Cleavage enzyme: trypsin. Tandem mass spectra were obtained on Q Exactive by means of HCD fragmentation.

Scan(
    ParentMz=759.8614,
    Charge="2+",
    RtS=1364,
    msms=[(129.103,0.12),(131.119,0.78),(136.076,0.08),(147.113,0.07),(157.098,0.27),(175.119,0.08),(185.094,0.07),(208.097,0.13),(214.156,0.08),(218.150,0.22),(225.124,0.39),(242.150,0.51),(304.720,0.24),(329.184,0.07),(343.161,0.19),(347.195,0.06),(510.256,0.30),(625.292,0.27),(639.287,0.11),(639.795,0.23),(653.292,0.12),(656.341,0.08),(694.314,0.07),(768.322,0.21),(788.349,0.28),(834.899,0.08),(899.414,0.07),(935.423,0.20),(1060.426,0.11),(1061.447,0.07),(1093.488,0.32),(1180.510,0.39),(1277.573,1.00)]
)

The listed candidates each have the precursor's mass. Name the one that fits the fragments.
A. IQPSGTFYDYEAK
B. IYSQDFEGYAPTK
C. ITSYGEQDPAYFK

Choose A, IQPSGTFYDYEAK. For the b and y ions, the match counts are 12 for A, 1 for B and 1 for C.

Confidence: 99%
Fragment assignments: 129.103 is y1-H2O | 136.076 is imm. Y | 147.113 is y1 | 157.098 is int(PS-CO) | 185.094 is int(PS) | 214.156 is a2 | 218.150 is y2 | 225.124 is b2-NH3 | 242.150 is b2 | 329.184 is y3-H2O | 343.161 is int(PSGT) | 347.195 is y3 | 510.256 is y4 | 625.292 is y5 | 639.287 is y11(2+) | 653.292 is int(PSGTFY) | 694.314 is y12-H2O(2+) | 788.349 is y6 | 935.423 is y7 | 1093.488 is y9 | 1180.510 is y10 | 1277.573 is y11